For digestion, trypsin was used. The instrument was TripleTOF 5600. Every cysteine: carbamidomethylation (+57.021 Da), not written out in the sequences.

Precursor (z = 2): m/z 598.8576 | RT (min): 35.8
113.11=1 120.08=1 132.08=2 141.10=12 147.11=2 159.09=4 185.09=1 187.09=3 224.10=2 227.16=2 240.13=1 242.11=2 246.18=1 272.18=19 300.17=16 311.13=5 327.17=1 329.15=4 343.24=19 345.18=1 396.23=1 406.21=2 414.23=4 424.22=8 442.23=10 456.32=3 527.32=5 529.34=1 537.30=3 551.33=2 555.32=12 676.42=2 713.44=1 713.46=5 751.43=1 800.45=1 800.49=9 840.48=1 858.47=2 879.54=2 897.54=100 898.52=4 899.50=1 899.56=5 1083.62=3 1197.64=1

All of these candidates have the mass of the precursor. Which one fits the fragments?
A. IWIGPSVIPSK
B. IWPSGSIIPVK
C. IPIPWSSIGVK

IWPSGSIIPVK, option B. Matches (b and y ions) = 5 for A, 9 for B and 3 for C.

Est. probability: 99%
Labelled peaks: y1 = 147.11 | immonium W = 159.09 | int(PS) = 185.09 | int(PSG-18) = 224.10 | int(PSG) = 242.11 | y2 = 246.18 | a2 = 272.18 | b2 = 300.17 | int(PSGS) = 329.15 | y3 = 343.24 | int(SGSI) = 345.18 | int(PSGSI) = 442.23 | y4 = 456.32 | int(PSGSII) = 555.32 | y7 = 713.46 | y8 = 800.49 | y9-18 = 879.54 | y9 = 897.54 | y10 = 1083.62